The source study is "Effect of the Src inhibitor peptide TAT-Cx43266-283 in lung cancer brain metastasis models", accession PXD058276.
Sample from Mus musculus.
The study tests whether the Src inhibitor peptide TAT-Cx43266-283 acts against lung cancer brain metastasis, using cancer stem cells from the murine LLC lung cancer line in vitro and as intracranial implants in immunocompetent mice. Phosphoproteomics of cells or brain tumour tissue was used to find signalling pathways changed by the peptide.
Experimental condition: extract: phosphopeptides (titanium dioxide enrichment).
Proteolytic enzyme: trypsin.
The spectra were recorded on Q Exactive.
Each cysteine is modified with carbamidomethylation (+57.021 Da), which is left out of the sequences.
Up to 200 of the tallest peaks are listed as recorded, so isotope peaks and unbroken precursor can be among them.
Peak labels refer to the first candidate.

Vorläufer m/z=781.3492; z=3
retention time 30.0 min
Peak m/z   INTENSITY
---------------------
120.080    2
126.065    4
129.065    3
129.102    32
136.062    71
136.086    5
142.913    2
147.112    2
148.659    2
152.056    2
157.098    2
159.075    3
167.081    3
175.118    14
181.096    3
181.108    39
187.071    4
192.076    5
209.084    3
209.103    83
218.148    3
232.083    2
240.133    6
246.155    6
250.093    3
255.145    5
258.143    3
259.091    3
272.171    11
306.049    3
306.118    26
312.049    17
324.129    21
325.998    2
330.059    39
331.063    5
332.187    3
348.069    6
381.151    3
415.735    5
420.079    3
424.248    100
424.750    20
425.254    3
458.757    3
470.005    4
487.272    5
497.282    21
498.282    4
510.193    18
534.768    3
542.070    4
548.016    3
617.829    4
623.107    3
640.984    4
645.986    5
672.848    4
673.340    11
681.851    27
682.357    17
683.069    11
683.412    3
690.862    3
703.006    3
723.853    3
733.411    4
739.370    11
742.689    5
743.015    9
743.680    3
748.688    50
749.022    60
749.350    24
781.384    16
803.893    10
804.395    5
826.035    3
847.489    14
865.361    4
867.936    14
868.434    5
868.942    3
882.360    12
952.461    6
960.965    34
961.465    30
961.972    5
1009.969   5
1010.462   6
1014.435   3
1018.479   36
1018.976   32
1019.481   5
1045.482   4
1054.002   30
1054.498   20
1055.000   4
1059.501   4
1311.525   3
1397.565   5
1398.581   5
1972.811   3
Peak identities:
- 175.118: y1
- 272.171: y2
- 497.282: y4
- 847.489: y7
- 424.248: y7(2+)
- 209.103: b2
- 324.129: b3
- 381.151: b4
- 510.193: b5
- 882.360: b8
- 255.145: y2-NH3
- 733.411: y6-NH3
- 415.735: y7-NH3(2+)
- 458.757: y8-H3PO4(2+)
- 487.272: y9-H3PO4(2+)
- 617.829: y11-H3PO4(2+)
- 681.851: y12-H3PO4(2+)
- 739.370: y13-H3PO4(2+)
- 803.893: y14-H3PO4(2+)
- 867.936: y15-H3PO4(2+)
- 960.965: y17-H3PO4(2+)
- 1018.479: y18-H3PO4(2+)
- 1054.002: y19-H3PO4(2+)
- 306.118: b3-H2O
- 1311.525: b12-NH3
- 1397.565: b13-H3PO4
- 181.108: a2
- 748.688: parent-H3PO4(3+)
- 159.075: int. AD-CO
- 187.071: int. AD
- 240.133: int. EK-H2O
- 258.143: int. EK
- 120.080: imm F
- 424.750: y7(2+) isotope
- 425.254: y7(2+) 2nd isotope
- 498.282: y4 isotope
- 682.357: y12-H3PO4(2+) isotope
- 749.022: parent-H3PO4(3+) isotope
- 749.350: parent-H3PO4(3+) 2nd isotope
- 804.395: y14-H3PO4(2+) isotope
- 868.434: y15-H3PO4(2+) isotope
- 868.942: y15-H3PO4(2+) 2nd isotope
- 961.465: y17-H3PO4(2+) isotope
- 961.972: y17-H3PO4(2+) 2nd isotope
- 1018.976: y18-H3PO4(2+) isotope
- 1019.481: y18-H3PO4(2+) 2nd isotope
- 1054.498: y19-H3PO4(2+) isotope
- 1055.000: y19-H3PO4(2+) 2nd isotope
Putative IDs:
  HADGEKEDQFNGS[Phospho]PPRPQPR	firm, 99%
Error: +0.9 ppm | Intensity explained: 70% | Cleavages seen: 9 of 19 | Measured neutral mass: 2341.026 Da